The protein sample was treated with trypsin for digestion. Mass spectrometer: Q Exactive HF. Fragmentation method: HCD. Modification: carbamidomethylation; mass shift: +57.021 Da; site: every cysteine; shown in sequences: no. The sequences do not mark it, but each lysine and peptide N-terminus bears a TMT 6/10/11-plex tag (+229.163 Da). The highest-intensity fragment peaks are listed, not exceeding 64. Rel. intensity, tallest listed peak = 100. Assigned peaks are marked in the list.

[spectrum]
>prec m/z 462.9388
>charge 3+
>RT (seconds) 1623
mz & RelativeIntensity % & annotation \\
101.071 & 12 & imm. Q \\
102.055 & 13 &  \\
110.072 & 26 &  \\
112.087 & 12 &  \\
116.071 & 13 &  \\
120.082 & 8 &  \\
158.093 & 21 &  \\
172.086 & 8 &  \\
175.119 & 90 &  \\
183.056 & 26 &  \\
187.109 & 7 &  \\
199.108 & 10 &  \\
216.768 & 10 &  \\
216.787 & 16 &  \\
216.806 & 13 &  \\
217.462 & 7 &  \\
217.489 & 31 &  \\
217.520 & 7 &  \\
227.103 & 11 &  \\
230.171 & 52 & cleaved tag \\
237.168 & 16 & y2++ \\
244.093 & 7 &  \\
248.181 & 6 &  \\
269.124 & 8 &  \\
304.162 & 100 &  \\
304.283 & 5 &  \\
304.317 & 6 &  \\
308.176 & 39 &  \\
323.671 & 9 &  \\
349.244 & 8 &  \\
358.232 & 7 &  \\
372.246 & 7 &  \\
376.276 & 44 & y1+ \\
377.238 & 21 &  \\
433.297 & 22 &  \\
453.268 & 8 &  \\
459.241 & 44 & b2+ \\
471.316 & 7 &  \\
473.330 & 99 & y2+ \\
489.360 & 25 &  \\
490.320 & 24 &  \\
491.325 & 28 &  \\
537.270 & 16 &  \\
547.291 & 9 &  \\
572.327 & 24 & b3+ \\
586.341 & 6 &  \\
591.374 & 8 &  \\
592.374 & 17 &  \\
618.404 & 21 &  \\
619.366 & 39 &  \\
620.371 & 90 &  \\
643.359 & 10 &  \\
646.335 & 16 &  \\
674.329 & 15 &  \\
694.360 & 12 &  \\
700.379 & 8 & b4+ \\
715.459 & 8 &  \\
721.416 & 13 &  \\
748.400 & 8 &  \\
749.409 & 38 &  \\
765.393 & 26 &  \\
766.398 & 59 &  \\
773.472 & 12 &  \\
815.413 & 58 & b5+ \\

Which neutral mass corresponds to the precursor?
1385.795 Da, which is the difference m/z − 1.00728 multiplied by 3.

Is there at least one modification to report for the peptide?
Modifications to report: none.

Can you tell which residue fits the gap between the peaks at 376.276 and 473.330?
Observed difference: 97.054. Matching residue: proline (P). Residue mass: 97.053.

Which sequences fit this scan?
NDLQDVPK
Match confidence: 0.98
Other contenders: n/a

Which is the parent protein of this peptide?
Spartin (Spart, E9PT90), residues 113 to 120 (shared; other genes: 1).